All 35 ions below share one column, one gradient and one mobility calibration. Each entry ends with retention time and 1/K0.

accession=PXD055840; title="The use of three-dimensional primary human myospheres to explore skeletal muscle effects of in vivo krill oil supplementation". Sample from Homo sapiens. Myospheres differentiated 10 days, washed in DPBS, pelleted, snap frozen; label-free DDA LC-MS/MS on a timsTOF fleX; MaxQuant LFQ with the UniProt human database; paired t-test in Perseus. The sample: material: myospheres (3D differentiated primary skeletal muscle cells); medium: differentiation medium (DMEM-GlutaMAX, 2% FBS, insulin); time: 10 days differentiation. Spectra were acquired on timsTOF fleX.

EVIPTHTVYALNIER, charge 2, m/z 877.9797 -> 1/K0 1.055, RT 28.4 min
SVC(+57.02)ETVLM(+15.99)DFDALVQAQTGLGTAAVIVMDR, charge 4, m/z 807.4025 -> 1/K0 1.023, RT 42.1 min
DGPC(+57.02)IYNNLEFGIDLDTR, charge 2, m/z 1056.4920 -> 1/K0 1.182, RT 38.3 min
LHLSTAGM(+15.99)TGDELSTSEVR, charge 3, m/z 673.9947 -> 1/K0 0.873, RT 19.9 min
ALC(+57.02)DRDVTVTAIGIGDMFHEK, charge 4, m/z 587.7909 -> 1/K0 0.864, RT 32.8 min
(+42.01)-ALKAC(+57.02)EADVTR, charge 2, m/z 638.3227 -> 1/K0 0.927, RT 15.1 min
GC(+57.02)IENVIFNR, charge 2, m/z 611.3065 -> 1/K0 0.888, RT 28.9 min
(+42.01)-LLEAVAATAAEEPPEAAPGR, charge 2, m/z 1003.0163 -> 1/K0 1.244, RT 34.5 min
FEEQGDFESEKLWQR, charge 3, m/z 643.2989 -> 1/K0 0.892, RT 25.7 min
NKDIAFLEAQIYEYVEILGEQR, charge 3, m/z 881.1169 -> 1/K0 1.055, RT 42.1 min
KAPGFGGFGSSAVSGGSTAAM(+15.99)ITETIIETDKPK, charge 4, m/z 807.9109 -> 1/K0 1.044, RT 34.8 min
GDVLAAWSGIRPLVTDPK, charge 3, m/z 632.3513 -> 1/K0 0.890, RT 34.8 min
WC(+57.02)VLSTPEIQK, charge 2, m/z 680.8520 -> 1/K0 0.939, RT 29.0 min
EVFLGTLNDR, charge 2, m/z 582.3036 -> 1/K0 0.885, RT 26.7 min
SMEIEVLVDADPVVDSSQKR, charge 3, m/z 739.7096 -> 1/K0 0.965, RT 33.5 min
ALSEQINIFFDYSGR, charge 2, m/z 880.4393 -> 1/K0 1.064, RT 38.6 min
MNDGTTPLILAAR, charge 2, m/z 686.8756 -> 1/K0 0.942, RT 28.6 min
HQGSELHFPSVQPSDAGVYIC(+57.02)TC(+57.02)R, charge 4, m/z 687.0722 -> 1/K0 0.931, RT 28.6 min
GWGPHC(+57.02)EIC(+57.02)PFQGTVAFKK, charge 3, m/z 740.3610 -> 1/K0 0.946, RT 26.8 min
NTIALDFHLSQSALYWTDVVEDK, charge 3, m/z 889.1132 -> 1/K0 0.962, RT 41.3 min
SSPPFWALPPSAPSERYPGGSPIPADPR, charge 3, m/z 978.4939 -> 1/K0 1.074, RT 31.9 min
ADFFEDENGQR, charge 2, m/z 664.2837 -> 1/K0 0.903, RT 20.3 min
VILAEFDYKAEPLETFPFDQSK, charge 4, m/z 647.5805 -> 1/K0 0.908, RT 37.5 min
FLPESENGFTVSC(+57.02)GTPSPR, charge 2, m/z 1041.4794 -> 1/K0 1.128, RT 26.8 min
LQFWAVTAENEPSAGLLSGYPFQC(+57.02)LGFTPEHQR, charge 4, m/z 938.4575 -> 1/K0 1.108, RT 41.9 min
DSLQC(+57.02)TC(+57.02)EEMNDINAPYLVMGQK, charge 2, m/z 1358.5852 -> 1/K0 1.269, RT 34.7 min
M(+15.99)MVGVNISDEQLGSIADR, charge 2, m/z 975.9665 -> 1/K0 1.120, RT 31.0 min
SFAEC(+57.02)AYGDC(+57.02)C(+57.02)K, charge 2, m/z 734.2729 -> 1/K0 0.941, RT 15.3 min
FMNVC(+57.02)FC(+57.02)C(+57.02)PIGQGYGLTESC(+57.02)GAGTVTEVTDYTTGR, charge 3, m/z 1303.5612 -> 1/K0 1.132, RT 37.9 min
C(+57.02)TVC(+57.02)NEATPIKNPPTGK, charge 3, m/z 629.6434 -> 1/K0 0.858, RT 12.6 min
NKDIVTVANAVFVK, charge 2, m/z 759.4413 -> 1/K0 1.002, RT 28.5 min
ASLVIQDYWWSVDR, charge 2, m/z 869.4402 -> 1/K0 1.053, RT 38.4 min
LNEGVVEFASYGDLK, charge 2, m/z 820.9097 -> 1/K0 1.032, RT 32.2 min
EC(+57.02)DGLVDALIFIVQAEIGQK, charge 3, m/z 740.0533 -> 1/K0 1.000, RT 42.2 min
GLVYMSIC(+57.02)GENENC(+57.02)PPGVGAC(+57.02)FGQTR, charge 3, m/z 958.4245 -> 1/K0 0.975, RT 33.0 min